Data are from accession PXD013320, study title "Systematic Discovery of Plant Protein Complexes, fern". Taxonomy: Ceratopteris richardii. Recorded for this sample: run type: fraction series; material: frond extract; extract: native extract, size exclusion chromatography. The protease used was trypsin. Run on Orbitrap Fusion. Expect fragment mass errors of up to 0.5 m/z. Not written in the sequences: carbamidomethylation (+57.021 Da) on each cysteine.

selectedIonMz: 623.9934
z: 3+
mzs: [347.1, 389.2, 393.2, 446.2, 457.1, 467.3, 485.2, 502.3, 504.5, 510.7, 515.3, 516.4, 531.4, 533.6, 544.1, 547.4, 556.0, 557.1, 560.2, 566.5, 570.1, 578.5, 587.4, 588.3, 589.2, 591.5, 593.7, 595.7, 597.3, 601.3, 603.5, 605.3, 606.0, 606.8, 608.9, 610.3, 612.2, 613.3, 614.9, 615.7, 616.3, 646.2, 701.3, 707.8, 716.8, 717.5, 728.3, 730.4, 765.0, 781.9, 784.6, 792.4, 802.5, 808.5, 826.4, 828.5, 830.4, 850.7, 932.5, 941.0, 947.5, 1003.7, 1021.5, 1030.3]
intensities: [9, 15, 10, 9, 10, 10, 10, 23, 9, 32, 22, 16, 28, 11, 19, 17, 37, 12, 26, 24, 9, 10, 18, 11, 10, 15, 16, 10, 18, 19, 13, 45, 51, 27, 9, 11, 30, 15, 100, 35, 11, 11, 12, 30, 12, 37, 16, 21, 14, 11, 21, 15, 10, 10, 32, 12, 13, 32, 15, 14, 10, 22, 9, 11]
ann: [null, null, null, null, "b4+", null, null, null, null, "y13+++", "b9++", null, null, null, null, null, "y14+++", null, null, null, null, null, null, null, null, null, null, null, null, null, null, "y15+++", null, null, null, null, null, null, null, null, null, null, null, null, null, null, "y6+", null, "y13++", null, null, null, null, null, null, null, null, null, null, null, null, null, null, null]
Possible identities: {"GFHDPNDFVLSIQKPR": "85%", "none of these": "15%"}
Calculated mass: 1868.9533 Da
Precursor mass error: +2.7 ppm
Explained intensity: 14%
Species: Ceratopteris richardii
Neutral mass: 1868.958 Da